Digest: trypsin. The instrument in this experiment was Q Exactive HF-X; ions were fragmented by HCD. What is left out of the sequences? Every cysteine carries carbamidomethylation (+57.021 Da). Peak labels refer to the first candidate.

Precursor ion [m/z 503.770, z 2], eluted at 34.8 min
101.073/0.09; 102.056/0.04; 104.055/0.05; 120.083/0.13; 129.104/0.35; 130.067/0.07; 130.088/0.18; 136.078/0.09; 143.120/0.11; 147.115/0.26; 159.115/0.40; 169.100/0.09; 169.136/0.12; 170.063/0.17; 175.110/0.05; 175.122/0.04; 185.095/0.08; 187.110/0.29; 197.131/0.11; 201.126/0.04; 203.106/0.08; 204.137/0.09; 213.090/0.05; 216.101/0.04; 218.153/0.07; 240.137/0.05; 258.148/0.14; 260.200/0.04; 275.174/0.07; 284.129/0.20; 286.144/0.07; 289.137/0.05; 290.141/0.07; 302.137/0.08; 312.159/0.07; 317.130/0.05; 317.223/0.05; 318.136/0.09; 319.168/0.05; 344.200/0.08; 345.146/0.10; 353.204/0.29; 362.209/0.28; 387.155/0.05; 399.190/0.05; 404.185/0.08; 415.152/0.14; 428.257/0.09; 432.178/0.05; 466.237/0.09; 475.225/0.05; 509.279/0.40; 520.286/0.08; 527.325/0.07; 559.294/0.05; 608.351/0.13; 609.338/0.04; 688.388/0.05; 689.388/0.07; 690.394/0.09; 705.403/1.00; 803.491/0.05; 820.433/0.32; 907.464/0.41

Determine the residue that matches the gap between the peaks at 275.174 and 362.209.
The two peaks differ by 87.035; this matches serine (S), residue mass 87.032.

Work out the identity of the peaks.
Imm-Q at 101.073; Imm-F at 120.083; y1-H2O+ at 129.104; y1-NH3+ at 130.088; y1+ at 147.115; a2+ at 159.115; b2-H2O+ at 169.100; PV-CO internal at 169.136; DP-CO internal at 185.095; b2+ at 187.110; PV internal at 197.131; DP internal at 213.090; SQ internal at 216.101; y2-NH3+ at 258.148; y2+ at 275.174; b3-H2O+ at 284.129; b3+ at 302.137; DPV internal at 312.159; y3-H2O+ at 344.200; y6++ at 353.204; y3+ at 362.209; b4+ at 399.190; y4+ at 509.279; PVFSQ internal at 559.294; y5+ at 608.351; y6+ at 705.403; y7+ at 820.433; y8+ at 907.464

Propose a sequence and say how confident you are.
* VSDPVFSQK: 99%

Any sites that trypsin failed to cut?
It has none.